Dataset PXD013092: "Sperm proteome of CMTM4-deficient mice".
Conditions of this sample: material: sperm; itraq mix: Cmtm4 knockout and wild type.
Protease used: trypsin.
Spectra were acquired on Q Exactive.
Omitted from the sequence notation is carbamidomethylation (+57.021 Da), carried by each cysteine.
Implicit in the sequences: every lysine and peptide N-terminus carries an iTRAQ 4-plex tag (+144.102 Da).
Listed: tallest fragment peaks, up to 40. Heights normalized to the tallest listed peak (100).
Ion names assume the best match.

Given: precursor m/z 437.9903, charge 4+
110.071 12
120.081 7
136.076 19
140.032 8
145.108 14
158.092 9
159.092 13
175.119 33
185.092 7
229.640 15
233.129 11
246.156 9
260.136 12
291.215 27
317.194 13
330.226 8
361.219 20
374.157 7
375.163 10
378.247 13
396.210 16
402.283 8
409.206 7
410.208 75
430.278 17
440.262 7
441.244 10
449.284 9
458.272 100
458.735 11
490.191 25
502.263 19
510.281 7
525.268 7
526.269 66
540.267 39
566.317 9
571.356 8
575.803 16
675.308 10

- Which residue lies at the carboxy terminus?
  Arginine, R.

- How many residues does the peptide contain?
  Its length is 13 residues.

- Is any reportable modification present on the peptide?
  Yes, namely deamidation on N3.

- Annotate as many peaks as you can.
  175.119 -> y1, 361.219 -> y3, 458.272 -> y4, 229.640 -> y4 2+, 571.356 -> y5, 260.136 -> b1, 375.163 -> b2, 490.191 -> b3, 410.208 -> b5 2+, 458.735 -> b6 2+, 540.267 -> b7 2+, 158.092 -> y1-NH3, 440.262 -> y4-H2O, 441.244 -> y4-NH3, 185.092 -> internal PS, 330.226 -> internal GK, 136.076 -> Y immonium, 145.108 -> tag ion

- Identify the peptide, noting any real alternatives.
  * DDN[Deamidated]GKPYVLPSVR: 0.99

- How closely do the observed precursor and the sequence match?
  Calculation gives m/z 437.9910, hence an error of -1.6 ppm.

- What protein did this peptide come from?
  Aspartate aminotransferase, mitochondrial (Got2, P05202), residues 69 to 81.

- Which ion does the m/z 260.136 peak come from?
  The m/z 260.136 peak is b1, meaning the first residue (D), charge 1+.

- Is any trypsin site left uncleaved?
  No site was missed.